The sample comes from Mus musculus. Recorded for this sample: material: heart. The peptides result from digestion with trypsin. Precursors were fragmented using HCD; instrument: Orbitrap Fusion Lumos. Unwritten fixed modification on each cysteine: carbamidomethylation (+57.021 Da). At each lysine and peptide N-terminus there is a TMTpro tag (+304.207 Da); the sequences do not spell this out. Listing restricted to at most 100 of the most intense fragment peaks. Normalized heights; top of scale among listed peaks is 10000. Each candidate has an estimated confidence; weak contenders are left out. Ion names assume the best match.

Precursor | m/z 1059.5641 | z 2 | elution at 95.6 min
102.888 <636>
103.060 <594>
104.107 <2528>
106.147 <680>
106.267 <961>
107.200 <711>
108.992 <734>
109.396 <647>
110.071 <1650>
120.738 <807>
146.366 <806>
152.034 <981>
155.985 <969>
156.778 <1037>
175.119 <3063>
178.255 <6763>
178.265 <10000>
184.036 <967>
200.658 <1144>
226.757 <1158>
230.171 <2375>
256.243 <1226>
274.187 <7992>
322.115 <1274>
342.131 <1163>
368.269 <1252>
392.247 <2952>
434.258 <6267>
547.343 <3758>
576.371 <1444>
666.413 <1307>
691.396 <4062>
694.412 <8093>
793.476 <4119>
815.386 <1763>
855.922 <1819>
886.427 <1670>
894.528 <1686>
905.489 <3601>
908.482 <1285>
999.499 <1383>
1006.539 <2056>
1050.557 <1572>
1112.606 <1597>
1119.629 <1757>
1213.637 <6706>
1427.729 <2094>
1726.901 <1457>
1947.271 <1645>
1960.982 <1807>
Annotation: 175.119 y1 | 274.187 y2 | 815.386 y7 | 886.427 y8 | 999.499 y9 | 1112.606 y10 | 1213.637 y11 | 1427.729 y13 | 1726.901 y16 | 392.247 b1 | 576.371 b3 | 691.396 b4 | 905.489 b6 | 1006.539 b7 | 1119.629 b8 | 1050.557 parent-H2O++ | 110.071 immonium H
Proposed peptide: SLADVDTILAHTMGDVR (99%)
Matched intensity: 40%; Bond coverage: 10 of 16; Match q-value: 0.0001; Residues the ladder does not order: L2-A3, V5-D6, H11-D15